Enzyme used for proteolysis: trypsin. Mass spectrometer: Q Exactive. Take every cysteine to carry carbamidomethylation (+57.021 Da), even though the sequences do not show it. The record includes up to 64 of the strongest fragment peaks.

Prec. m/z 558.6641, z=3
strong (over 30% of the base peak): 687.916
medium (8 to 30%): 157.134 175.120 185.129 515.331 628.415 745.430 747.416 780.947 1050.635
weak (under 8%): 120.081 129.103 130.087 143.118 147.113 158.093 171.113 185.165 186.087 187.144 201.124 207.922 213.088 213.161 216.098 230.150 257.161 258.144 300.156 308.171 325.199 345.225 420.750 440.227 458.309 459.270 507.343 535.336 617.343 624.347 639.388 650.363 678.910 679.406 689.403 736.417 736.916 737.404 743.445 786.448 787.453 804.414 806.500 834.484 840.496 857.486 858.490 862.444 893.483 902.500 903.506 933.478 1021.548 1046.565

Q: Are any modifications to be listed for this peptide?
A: No modification to report.

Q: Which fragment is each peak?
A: y1 +R = 175.120; y3 +AV = 345.225; y4 +L = 458.309; y5 +G = 515.331; y6 +I = 628.415; y7 +D = 743.445; y8 +P = 840.496; y8^2 = 420.750; y10 +PL = 1050.635; y12^2 +AR = 639.388; y13^2 +P = 687.916; y14^2 +D = 745.430; y15^2 +A = 780.947; b2 +LA = 185.129; b3 +D = 300.156; b6 +PAR = 624.347; b8 +PL = 834.484; b10 +PD = 1046.565; y1-17 = 158.093; y2-17 = 257.161; y13-18^2 = 678.910; y13-17^2 = 679.406; y14-17^2 = 736.916; a2 = 157.134; int(IG-28) = 143.118; int(IG) = 171.113; int(DP) = 213.088; int(PAR) = 325.199; int(DPAR) = 440.227; int(PARPL) = 535.336

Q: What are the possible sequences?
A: LADPARPLPDIGLAVR
Confidence in the match: 99%
Also possible: none

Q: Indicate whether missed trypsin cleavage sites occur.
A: None.